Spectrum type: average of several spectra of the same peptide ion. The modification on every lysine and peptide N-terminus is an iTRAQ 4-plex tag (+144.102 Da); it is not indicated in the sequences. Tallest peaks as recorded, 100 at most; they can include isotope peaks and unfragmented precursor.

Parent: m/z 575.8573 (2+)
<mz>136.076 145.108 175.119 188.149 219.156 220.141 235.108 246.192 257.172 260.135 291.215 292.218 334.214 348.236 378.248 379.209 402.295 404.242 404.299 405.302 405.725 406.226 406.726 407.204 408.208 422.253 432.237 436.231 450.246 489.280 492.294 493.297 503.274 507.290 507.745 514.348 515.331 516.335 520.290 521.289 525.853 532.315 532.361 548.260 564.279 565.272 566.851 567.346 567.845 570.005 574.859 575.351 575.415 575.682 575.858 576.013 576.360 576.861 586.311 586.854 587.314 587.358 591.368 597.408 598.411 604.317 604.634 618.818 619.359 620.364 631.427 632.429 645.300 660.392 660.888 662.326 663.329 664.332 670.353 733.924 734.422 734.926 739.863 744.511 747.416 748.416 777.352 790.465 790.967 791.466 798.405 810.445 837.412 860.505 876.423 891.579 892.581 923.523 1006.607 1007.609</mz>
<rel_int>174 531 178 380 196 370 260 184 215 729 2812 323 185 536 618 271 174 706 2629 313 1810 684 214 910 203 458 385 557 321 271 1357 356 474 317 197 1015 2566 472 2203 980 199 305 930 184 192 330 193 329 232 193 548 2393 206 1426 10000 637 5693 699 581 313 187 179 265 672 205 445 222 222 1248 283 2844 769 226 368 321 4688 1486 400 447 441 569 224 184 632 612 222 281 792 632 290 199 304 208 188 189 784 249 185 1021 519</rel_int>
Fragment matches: 145.11 tag ion, 260.14 b1, 291.22 y1, 292.22 y1 iso1, 379.21 a2, 404.30 y2, 405.30 y2 iso1, 407.20 b2, 408.21 b2 iso1, 492.29 a3, 493.30 a3 iso1, 514.35 y3-H2O, 515.33 y3-NH3, 516.34 y3-NH3 iso1, 520.29 b3, 521.29 b3 iso1, 532.36 y3, 566.85 p-H2O^2, 567.35 p-NH3^2, 567.85 p-NH3^2 iso1, 575.86 p^2, 576.36 p^2 iso1, 576.86 p^2 iso2, 591.37 a4, 619.36 b4, 620.36 b4 iso1, 631.43 y4, 632.43 y4 iso1, 744.51 y5, 747.42 b5, 748.42 b5 iso1, 860.51 b6, 891.58 y6, 892.58 y6 iso1
Matches:
#1 DFLVQIK, probability 99%
Mods: only the fixed ones
Chemical formula: C49[13C]6H91N11[15N]2O13
Theoretical neutral mass: 1149.7001 Da
Explained intensity: 57%
Bond coverage: 6 of 6

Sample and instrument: The material is from Plasmodium falciparum. Fragmentation: HCD.